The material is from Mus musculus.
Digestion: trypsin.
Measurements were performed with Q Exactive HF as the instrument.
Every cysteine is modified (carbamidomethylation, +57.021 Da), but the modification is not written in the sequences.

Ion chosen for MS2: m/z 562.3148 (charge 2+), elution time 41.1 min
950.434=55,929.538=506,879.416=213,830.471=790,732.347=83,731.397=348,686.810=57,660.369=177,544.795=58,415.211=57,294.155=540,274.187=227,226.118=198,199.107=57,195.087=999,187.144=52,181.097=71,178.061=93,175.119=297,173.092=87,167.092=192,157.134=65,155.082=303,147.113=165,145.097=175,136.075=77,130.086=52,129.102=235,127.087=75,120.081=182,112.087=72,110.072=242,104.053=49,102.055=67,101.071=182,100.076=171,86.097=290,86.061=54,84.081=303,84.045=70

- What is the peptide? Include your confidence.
  GHVVATSLPSR
Confidence in the match: 99%

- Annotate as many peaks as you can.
  86.10 [L/I immonium], 110.07 [H immonium], 112.09 [R-NH3 immonium], 145.10 [internal AT-CO], 155.08 [internal AT-H2O], 167.09 [a2], 173.09 [internal AT], 175.12 [y1], 195.09 [b2], 294.16 [b3], 660.37 [y6], 731.40 [y7], 830.47 [y8], 929.54 [y9]

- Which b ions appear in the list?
  b2 and b3.